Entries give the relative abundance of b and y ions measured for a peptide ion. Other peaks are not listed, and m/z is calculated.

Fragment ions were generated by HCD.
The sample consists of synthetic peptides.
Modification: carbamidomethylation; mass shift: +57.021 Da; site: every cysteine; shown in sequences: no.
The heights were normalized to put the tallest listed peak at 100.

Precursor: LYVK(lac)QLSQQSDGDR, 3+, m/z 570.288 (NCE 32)
1. (175.119, 91) y1
2. (277.155, 44) b2
3. (290.146, 7) y2
4. (347.167, 49) y3
5. (352.703, 3) b5^2+
6. (376.223, 21) b3
7. (409.245, 6) b6^2+
8. (446.691, 7) y8^2+
9. (452.761, 14) b7^2+
10. (462.194, 36) y4
11. (549.226, 100) y5
12. (567.263, 12) y10^2+
13. (576.339, 10) b4
14. (667.321, 27) y11^2+
15. (677.285, 37) y6
16. (704.398, 21) b5
17. (710.359, 31) b12^2+
18. (805.344, 26) y7
19. (1005.460, 15) y9
20. (1333.634, 5) y11

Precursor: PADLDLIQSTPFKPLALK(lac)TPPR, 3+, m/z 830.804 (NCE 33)
1. (169.097, 17) b2
2. (175.119, 11) y1
3. (272.172, 2) y2
4. (284.124, 41) b3
5. (369.224, 11) y3
6. (397.208, 9) b4
7. (470.272, 7) y4
8. (512.235, 27) b5
9. (532.827, 4) y9^2+
10. (596.874, 9) y10^2+
11. (625.319, 19) b6
12. (670.388, 8) y5
13. (718.935, 5) y12^2+
14. (738.403, 7) b7
15. (769.459, 3) y13^2+
16. (783.472, 10) y6
17. (812.975, 4) y14^2+
18. (854.509, 12) y7
19. (866.462, 3) b8
20. (877.004, 12) y15^2+
21. (933.546, 14) y16^2+
22. (967.594, 8) y8
23. (990.088, 10) y17^2+
24. (1047.602, 10) y18^2+
25. (1054.542, 2) b10
26. (1064.646, 100) y9
27. (1104.144, 4) y19^2+
28. (1161.657, 15) y20^2+
29. (1192.741, 9) y10
30. (1197.176, 13) y21^2+
31. (1339.810, 3) y11
32. (1436.862, 34) y12
33. (1537.910, 5) y13
34. (1624.942, 7) y14
35. (1753.001, 3) y15

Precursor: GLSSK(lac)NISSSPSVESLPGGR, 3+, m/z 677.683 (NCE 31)
1. (171.113, 47) b2
2. (175.119, 99) y1
3. (193.611, 7) y4^2+
4. (232.140, 6) y2
5. (258.145, 7) b3
6. (289.162, 8) y3
7. (330.172, 20) b6^2+
8. (345.177, 3) b4
9. (386.215, 100) y4
10. (386.714, 4) b7^2+
11. (407.725, 3) y8^2+
12. (499.299, 21) y5
13. (499.767, 13) y10^2+
14. (517.262, 23) b10^2+
15. (586.331, 63) y6
16. (659.336, 22) b6
17. (715.373, 59) y7
18. (743.878, 2) y15^2+
19. (772.420, 6) b7
20. (814.442, 15) y8
21. (859.452, 27) b8
22. (887.453, 17) y17^2+
23. (901.474, 24) y9
24. (998.527, 27) y10
25. (1033.516, 5) b10
26. (1217.601, 2) b12
27. (1259.623, 7) y13

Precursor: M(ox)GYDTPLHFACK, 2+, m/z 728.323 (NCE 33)
1. (147.113, 100) y1
2. (205.064, 19) b2
3. (368.127, 25) b3
4. (483.154, 12) b4

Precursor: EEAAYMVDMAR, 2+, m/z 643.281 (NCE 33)
1. (175.119, 100) y1
2. (330.130, 19) b3
3. (377.197, 43) y3
4. (591.292, 33) y5
5. (722.332, 79) y6
6. (885.396, 82) y7
7. (956.433, 34) y8
8. (1027.470, 48) y9

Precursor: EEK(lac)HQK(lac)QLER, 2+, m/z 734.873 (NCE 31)
1. (175.119, 61) y1
2. (259.092, 5) b2
3. (304.162, 23) y2
4. (417.246, 24) y3
5. (459.209, 27) b3
6. (505.773, 78) y7^2+
7. (526.754, 1) b7^2+
8. (545.304, 31) y4
9. (583.296, 2) b8^2+
10. (596.267, 21) b4
11. (605.831, 100) y8^2+
12. (670.352, 8) y9^2+
13. (724.326, 13) b5
14. (745.420, 61) y5
15. (873.479, 85) y6
16. (924.442, 9) b6
17. (1010.538, 64) y7
18. (1052.501, 7) b7
19. (1165.585, 7) b8
20. (1210.654, 9) y8
21. (1294.627, 6) b9